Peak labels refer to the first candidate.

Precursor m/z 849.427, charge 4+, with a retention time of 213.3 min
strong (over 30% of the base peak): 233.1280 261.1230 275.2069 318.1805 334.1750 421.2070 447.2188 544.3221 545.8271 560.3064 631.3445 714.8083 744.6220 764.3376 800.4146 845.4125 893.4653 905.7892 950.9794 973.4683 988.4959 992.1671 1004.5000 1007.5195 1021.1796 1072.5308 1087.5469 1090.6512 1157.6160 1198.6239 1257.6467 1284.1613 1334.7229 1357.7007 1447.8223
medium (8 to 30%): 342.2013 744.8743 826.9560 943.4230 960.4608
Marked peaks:
y2	275.2069
y9	1090.6512
y9^2+	545.8271
y11	1334.7229
y12	1447.8223
y22^2+	1284.1613
y23^2+	1357.7007
y25^3+	992.1671
y26^3+	1021.1796
b3	334.1750
b4	421.2070
Peptide call: GYISPYFATDTERM(+15.99)EAVLDEPYILLTDKK (confidence 90%)
Formula: C154H236N34O50S | Monoisotopic mass: 3393.6690 Da | Explained intensity: 30% | Backbone bonds with an ion: 8 of 28 | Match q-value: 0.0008 | Order not shown by the fragments: G1-I3, P5-Y6, A8-V17, D19-E20, P21-D27

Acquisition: Conditions of this sample: organism: Synechococcus; treatment: uninfected. The peptides come from proteins digested with trypsin. Mass spectrometer Q Exactive, fragmentation HCD.